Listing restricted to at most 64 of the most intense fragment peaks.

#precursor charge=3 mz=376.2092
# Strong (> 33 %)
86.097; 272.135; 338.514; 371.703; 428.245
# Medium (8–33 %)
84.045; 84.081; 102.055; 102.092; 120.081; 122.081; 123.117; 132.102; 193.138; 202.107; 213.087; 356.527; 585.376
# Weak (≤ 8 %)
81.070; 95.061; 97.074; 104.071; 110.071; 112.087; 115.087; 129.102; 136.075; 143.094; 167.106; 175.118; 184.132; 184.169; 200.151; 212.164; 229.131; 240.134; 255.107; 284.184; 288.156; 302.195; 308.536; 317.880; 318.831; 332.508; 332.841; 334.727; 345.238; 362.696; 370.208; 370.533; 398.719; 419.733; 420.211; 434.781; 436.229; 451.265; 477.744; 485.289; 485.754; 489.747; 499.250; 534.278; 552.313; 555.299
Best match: RDFRTYRL [99%]
Modified residues: none
Molecular formula: C50H79N17O13
Monoisotopic mass: 1125.6043 Da
Explained intensity: 43%
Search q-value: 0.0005
Species: Homo sapiens
Precursor neutral mass: 1125.606 Da
Fragment ions: 428.245 y6(2+); 272.135 b2; 86.097 immonium L/I; 132.102 y1; 120.081 immonium F; 552.313 y4; 370.533 p-NH3(3+); 451.265 y3; 255.107 b2-NH3; 370.208 p-H2O(3+); 112.087 immonium R-NH3; 288.156 b4(2+); 485.754 y7(2+); 136.075 immonium Y; 419.733 y6-NH3(2+); 420.211 b6(2+); 489.747 b7-NH3(2+)

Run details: The sample was prepared from Homo sapiens. The study asks how the aminopeptidase ERAP2 shapes the peptide repertoire presented by HLA-B*40:02, an MHC class I allele linked to ankylosing spondylitis. HLA-B*40:02-bound peptides from wild-type and CRISPR ERAP2-knockout C1R-B*40:02 transfectant cells were compared by label-free quantitative LC-MS/MS, with three independent preparations per cell line. Sample details: strain: HMy2.C1R transfected with HLA-B*40:02; material: B lymphoblastoid cells; extract: HLA class I-bound peptides (W6/32 immunoaffinity, acid elution). These are peptides measured without any protease digest. The instrument was Q Exactive, and the fragmentation method was HCD.